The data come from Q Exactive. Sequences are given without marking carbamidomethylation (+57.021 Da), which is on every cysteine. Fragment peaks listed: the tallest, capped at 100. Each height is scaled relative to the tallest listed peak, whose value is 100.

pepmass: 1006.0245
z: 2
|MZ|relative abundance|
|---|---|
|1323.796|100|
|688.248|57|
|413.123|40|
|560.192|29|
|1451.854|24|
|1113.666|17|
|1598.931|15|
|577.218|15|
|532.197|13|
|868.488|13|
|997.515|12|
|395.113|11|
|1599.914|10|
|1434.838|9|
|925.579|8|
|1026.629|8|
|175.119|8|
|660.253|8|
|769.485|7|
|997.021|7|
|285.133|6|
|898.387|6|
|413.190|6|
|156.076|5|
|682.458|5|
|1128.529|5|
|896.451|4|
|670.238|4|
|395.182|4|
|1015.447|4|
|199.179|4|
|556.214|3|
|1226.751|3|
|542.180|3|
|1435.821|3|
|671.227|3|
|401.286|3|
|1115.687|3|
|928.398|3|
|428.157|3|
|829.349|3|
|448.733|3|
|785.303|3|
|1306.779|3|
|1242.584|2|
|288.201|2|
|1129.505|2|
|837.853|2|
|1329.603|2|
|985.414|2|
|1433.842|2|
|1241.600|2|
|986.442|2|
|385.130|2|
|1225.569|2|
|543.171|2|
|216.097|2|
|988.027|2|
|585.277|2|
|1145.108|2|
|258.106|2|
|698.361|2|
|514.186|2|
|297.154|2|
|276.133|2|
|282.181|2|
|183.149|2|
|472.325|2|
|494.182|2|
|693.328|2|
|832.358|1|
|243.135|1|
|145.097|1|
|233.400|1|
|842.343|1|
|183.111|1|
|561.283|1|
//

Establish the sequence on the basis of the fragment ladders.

Given a precursor m/z of 1006.0245 and a charge of 2+, the neutral mass equals 2010.034 Da.

y ions read from the C-terminal end; the starting point is water plus a proton (19.018):
y1 175.119: +156.101 = R
y2 288.201: +113.082 = L/I
y3 401.286: +113.085 = L/I
y4 472.325: +71.039 = A
y6 682.458: +210.133 = possibly L/I + P (order not shown)
y7 769.485: +87.027 = S
y 925.579: +156.094 = possibly R, or G + V (order not shown)
y 1026.629: +101.050 = T
y 1113.666: +87.037 = S
y 1226.751: +113.085 = L/I
y 1323.796: +97.045 = P
y 1451.854: +128.058 = Q
y 1598.931: +147.077 = F
MH+ exceeds the last y ion by 412.11, corresponding to a stretch that the mass alone does not identify

In the b series, reading runs from the N-terminus and begins at a proton (1.007):
b 413.123: +412.116 = a stretch that the mass alone does not identify
b 560.192: +147.069 = F
b 688.248: +128.056 = Q
b 785.303: +97.055 = P
b 898.387: +113.084 = L/I
b 985.414: +87.027 = S
b 1329.603: +344.189 = a stretch that the mass alone does not identify

Putting the steps together: (412.116 Da)FQPLST(156.094 Da)S(210.133 Da)ALLR. This is not a full sequence. Read L as L or I.

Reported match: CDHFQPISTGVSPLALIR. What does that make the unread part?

412.116: C(cam)DH, 412.117 by calculation
156.094: GV, 156.090 by calculation
210.133: PL, 210.137 by calculation
Whole peptide: calculated 2010.036 Da, measured 2010.034.

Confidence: secure
Fragment annotation:
175.119 → y1
276.133 → int FQ
282.181 → int PLA
285.133 → int HF
288.201 → y2
385.130 → a3
395.113 → b3-18
401.286 → y3
413.123 → b3
413.190 → int HFQ
472.325 → y4
532.197 → a4
542.180 → b4-18
560.192 → b4
660.253 → a5
670.238 → b5-18
671.227 → b5-17
682.458 → y6
688.248 → b5
769.485 → y7
785.303 → b6
868.488 → y16^2
898.387 → b7
925.579 → y9
985.414 → b8
997.021 → prec-18^2
997.515 → prec-17^2
1026.629 → y10
1113.666 → y11
1226.751 → y12
1306.779 → y13-17
1323.796 → y13
1329.603 → b12
1433.842 → y14-18
1434.838 → y14-17
1435.821 → y14-17 isotope
1451.854 → y14
1598.931 → y15
1599.914 → y15 isotope